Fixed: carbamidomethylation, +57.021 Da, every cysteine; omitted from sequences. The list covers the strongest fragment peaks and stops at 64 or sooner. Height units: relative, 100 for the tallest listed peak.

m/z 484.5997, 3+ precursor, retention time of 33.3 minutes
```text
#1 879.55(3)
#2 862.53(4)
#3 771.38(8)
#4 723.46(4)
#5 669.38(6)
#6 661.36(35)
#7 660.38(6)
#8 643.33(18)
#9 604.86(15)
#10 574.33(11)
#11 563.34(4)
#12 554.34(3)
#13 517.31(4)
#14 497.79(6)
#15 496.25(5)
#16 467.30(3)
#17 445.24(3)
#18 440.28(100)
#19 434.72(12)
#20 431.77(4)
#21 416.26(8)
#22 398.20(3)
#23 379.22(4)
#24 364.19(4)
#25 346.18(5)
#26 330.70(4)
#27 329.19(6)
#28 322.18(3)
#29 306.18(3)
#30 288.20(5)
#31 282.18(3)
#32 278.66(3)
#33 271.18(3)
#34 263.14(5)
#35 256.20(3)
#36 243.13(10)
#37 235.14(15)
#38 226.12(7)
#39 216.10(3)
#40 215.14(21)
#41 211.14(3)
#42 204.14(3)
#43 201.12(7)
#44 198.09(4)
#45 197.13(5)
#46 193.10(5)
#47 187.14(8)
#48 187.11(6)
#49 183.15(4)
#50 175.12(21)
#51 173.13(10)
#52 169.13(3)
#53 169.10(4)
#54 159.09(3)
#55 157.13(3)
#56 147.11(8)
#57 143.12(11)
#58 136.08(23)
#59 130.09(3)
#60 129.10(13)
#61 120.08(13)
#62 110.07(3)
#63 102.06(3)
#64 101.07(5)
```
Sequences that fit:
#1 YVTVQSISGTGALR (very strong)
Modified residues: none | Molecular formula: C63H106N18O21 | Monoisotopic mass: 1450.7780 Da | Bond coverage: 8 of 13 | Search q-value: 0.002 | Protein: Aspartate aminotransferase, mitochondrial (GOT2, P08907) | Protein positions: 97-110
Ions assigned: 101.07 = imm(Q), 136.08 = imm(Y), 175.12 = y1, 198.09 = GTG-H2O internal, 216.10 = GTG internal, 235.14 = a2, 263.14 = b2, 271.18 = y2-NH3, 278.66 = y6-H2O^2, 288.20 = y2, 322.18 = y7-H2O^2, 346.18 = b3-H2O, 364.19 = b3, 416.26 = y4, 445.24 = b4-H2O, 517.31 = y5, 574.33 = y6, 661.36 = y7

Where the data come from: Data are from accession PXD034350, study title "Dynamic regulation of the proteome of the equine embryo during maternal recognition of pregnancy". Biological source: Equus caballus. For digestion, trypsin was used. Instrument: Q Exactive HF; fragmentation: HCD.